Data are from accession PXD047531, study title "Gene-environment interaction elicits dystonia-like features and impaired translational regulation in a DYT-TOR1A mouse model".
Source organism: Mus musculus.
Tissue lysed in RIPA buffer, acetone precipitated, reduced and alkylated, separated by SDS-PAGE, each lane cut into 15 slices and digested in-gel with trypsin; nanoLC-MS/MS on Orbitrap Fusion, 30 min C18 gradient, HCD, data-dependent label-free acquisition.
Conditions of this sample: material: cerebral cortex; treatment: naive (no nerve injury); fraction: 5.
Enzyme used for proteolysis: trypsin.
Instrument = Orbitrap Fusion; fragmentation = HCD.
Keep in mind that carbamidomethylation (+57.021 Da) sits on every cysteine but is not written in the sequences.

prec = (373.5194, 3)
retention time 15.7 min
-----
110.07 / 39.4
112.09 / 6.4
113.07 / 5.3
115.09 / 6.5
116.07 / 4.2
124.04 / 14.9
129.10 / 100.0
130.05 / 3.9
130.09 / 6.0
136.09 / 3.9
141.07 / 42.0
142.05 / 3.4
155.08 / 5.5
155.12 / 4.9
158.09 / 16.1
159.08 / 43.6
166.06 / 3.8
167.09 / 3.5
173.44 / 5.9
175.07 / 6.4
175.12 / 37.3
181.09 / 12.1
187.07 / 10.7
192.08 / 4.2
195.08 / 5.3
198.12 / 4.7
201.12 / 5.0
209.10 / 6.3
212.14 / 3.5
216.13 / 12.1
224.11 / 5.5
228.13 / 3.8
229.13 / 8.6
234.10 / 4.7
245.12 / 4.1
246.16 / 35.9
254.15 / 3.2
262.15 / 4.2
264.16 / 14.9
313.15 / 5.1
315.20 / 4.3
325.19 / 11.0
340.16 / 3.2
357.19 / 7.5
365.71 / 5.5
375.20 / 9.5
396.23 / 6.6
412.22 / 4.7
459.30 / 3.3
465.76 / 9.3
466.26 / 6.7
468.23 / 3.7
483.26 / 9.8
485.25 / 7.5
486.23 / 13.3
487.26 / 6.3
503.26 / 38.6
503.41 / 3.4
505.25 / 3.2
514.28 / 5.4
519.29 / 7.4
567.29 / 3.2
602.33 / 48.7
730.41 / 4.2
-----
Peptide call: GEDSKVQEAR (99%)
Modifications: none
Chemical formula: C44H75N15O19
Calculated mass: 1117.5364 Da
Backbone bonds with an ion: 7 of 9
Protein's organism: Mus musculus
Observed mass: 1117.536 Da
Residues the ladder does not order: G1-E2, D3-S4
Peaks accounted for:
mz,ion
112.09,immonium R-NH3
158.09,y1-NH3+
159.08,a2+
175.12,y1+
187.07,b2+
229.13,y2-NH3+
246.16,y2+
315.20,SKV internal
357.19,y3-H2O+
365.71,y6++
375.20,y3+
485.25,y4-H2O+
486.23,y4-NH3+
503.26,y4+
602.33,y5+
730.41,y6+